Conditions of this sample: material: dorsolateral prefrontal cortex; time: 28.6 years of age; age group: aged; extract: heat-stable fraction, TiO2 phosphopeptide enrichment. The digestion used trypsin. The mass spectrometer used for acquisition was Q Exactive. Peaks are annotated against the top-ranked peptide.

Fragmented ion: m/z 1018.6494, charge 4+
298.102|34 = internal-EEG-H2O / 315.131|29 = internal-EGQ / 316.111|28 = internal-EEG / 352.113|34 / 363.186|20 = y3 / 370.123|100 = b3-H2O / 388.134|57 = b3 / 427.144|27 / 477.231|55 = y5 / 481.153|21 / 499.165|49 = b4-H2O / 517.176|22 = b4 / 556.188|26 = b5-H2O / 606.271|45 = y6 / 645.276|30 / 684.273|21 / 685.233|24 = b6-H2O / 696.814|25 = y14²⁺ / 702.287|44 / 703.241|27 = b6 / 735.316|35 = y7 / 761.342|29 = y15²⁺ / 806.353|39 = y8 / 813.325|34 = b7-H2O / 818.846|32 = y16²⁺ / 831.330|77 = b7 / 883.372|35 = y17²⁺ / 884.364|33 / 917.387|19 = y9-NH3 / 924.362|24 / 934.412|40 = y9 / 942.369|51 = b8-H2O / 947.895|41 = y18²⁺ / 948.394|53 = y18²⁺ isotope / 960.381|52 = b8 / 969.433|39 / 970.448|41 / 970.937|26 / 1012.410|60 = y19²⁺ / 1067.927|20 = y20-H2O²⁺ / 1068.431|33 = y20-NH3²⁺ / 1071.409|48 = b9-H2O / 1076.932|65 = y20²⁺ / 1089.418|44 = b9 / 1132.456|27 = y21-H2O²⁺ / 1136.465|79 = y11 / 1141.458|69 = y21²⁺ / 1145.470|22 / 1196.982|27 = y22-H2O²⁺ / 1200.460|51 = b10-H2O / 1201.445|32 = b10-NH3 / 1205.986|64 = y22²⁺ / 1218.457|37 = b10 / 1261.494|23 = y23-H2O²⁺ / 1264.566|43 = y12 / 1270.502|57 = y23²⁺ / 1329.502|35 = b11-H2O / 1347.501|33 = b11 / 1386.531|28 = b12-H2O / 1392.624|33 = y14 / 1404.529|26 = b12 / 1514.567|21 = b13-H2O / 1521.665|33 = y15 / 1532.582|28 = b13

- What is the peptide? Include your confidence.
  EEEEGEKEEEEGQEEEEEEEDEGAKSDQAEEGGSEK [99%]

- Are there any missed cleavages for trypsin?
  missed=2; after K7 and K25.

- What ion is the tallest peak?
  Ion b3-H2O is the peak at m/z 370.123: the first 3 residues (EEE), charge 1+ after loss of water.

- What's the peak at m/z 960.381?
  m/z 960.381 is b8: the first 8 residues (EEEEGEKE), charge 1+.

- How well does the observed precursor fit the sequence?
  Calculated m/z 1018.6483 implies an error of +1.1 ppm.